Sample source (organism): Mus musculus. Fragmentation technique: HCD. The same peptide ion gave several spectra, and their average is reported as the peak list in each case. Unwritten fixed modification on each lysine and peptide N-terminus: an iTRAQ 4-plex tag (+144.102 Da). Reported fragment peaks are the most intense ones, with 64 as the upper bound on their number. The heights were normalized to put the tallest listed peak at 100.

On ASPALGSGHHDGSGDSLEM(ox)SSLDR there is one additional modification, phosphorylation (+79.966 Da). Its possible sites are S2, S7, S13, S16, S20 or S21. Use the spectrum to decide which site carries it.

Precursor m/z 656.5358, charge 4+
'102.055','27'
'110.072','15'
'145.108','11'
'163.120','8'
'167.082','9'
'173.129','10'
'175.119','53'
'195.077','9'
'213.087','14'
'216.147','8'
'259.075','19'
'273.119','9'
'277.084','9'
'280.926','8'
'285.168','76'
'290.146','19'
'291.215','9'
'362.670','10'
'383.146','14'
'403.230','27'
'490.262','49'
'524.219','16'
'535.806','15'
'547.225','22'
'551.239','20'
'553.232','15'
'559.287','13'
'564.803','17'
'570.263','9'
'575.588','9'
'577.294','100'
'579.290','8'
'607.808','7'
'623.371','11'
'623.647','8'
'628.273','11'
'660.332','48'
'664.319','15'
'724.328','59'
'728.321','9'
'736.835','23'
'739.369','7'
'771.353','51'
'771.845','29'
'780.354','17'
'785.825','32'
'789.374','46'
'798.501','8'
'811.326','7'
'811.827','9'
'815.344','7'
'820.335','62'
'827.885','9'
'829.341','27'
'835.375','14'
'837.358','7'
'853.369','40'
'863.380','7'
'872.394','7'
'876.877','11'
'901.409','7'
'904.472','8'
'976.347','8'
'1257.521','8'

With the modification at S2, the peptide reads AS(ph)PALGSGHHDGSGDSLEM(ox)SSLDR. Compatible with b2 at 383.146, b4 at 551.239 and b5 at 664.319: S2. Not compatible: S7. b2 at 383.146, b4 at 551.239 and b5 at 664.319 can be explained by S2 but not by S13. Take b15+++ at 524.219, b4 at 551.239 and b15++ at 785.825: this evidence fits S2 and not S16.

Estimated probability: 99%
Ions assigned:
175.119: y1
290.146: y2
403.230: y3
490.262: y4
577.294: y5
724.328: y6
362.670: y6++
853.369: y7
216.147: b1
383.146: b2
551.239: b4
664.319: b5
570.263: b10++
785.825: b15++
524.219: b15+++
829.341: b16++
553.232: b16+++
273.119: y2-NH3
559.287: y5-H2O
660.332: y6-CH4SO
789.374: y7-CH4SO
285.168: b2-H3PO4
904.472: b9-H3PO4
736.835: b15-H3PO4++
780.354: b16-H3PO4++
820.335: b16-H2O++
876.877: b17-H2O++
901.409: b18-H3PO4++
259.075: internal-EM(ox)-H2O
277.084: internal-EM(ox)
102.055: immonium E
110.072: immonium H
145.108: tag ion